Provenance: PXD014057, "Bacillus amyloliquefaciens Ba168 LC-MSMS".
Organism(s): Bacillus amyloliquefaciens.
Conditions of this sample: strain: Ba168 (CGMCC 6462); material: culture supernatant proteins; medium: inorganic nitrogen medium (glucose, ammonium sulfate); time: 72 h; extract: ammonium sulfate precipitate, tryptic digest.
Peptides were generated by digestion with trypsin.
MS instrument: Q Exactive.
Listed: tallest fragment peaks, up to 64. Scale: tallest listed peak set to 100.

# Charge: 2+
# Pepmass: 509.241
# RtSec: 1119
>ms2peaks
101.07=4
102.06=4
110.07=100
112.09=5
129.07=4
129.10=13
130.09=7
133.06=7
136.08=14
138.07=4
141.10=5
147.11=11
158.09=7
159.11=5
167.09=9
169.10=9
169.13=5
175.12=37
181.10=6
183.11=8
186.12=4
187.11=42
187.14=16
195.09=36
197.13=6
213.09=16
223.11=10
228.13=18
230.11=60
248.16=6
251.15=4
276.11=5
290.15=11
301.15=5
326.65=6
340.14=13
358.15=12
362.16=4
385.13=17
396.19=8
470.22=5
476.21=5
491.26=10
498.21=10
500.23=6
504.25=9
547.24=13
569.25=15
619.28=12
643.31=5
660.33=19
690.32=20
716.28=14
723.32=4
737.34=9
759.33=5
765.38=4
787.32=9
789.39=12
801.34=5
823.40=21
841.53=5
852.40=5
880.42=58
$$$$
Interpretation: HGYLAGEDR
Est. probability: 0.99
Modified residues: none | Elemental formula: C43H64N14O15 | Theoretical neutral mass: 1016.4676 Da | Share of listed intensity explained: 45% | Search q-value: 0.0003
Peak identities:
175.12  y1 +R
290.15  y2 +D
476.21  y4 +GE
547.24  y5 +A
660.33  y6 +L
823.40  y7 +Y
880.42  y8 +G
195.09  b2 +HG
358.15  b3 +Y
158.09  y1-NH3
643.31  y6-NH3
340.14  b3-H2O
167.09  a2
500.23  precursor-H2O 2+
101.07  internal AG-CO
129.07  internal AG
102.06  imm(E)
110.07  imm(H)
112.09  imm(R-NH3)
136.08  imm(Y)